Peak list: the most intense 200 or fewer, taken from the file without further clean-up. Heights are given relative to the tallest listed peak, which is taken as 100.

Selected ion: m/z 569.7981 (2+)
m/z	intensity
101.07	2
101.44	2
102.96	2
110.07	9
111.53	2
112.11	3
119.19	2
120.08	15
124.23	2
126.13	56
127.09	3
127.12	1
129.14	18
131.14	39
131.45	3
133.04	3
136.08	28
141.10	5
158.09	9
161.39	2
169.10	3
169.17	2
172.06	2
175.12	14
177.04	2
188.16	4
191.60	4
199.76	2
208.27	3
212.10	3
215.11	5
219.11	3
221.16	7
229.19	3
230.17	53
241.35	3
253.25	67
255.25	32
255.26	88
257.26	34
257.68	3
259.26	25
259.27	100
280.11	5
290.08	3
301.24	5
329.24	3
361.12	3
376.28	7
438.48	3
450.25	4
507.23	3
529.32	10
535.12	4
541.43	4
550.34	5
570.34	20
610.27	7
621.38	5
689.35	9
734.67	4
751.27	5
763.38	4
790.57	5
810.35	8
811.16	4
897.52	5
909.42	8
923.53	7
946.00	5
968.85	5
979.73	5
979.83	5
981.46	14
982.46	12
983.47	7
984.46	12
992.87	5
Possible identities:
1. [+229.1629]-VAEC[+57.0215]FAGR, probability 90%
PTMs: a TMT 6/10/11-plex tag on the N-terminus and carbamidomethylation on C4 | Formula: C46[13C]4H80N13[15N]O14S | Theoretical neutral mass: 1137.5804 Da | Intensity explained: 29% | Cleavages seen: 4 of 7 | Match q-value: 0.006 | Organism: Mytilus galloprovincialis | Precursor neutral mass: 1137.582 Da
Ion assignments: 120.08 immonium F, 126.13 reporter ion, 127.12 reporter ion, 129.14 reporter ion, 131.14 reporter ion, 133.04 immonium C(cam), 158.09 y1-NH3, 175.12 y1, 215.11 y2-NH3, 230.17 cleaved tag, 301.24 a1, 329.24 b1, 450.25 y4, 529.32 b3, 610.27 y5, 689.35 b4, 810.35 y7

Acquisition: Sample species: Mytilus galloprovincialis. The sample: run type: fraction series; material: hemocytes; tmt mix: 5 control and 5 Vibrio splendidus infected pools; fraction: high pH fraction 4. Enzyme: trypsin. Mass spectrometer: LTQ Orbitrap Elite.